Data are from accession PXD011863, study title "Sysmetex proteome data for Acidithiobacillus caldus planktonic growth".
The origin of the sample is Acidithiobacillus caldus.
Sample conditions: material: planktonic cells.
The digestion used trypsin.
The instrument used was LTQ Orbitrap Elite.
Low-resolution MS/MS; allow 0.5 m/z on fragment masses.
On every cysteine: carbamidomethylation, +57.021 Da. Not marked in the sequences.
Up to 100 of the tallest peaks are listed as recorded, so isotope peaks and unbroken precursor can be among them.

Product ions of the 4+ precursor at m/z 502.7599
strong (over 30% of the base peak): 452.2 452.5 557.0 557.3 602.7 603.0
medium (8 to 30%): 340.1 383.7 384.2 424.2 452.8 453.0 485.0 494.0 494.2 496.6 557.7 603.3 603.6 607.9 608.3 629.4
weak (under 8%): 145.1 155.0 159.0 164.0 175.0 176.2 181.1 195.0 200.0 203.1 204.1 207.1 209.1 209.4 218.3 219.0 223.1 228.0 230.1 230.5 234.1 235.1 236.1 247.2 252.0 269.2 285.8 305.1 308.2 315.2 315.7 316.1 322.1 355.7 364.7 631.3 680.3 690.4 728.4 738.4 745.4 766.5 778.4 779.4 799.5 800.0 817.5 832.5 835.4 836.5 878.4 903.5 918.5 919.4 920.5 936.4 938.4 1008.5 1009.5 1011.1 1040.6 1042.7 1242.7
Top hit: AMHAVIDRNPHHGIHFR
Confidence: very strong
Alternatives: n/a
Mods: none
Calculated mass: 2007.0122 Da
Mass error: -0.8 ppm
Bonds covered: 9 of 16
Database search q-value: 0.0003
Protein's organism: Acidithiobacillus caldus
Residues whose order the peaks leave open: A1-M2, V5-D7, N9-P10, G13-I14, H15-R17
Labelled peaks:
230.1: y3²⁺
629.4: y5
315.2: y5²⁺
383.7: y6²⁺
452.5: y7²⁺
557.7: y9²⁺
424.2: y10³⁺
799.5: y13²⁺
557.3: y14³⁺
602.7: y15³⁺
340.1: b3
690.4: b12²⁺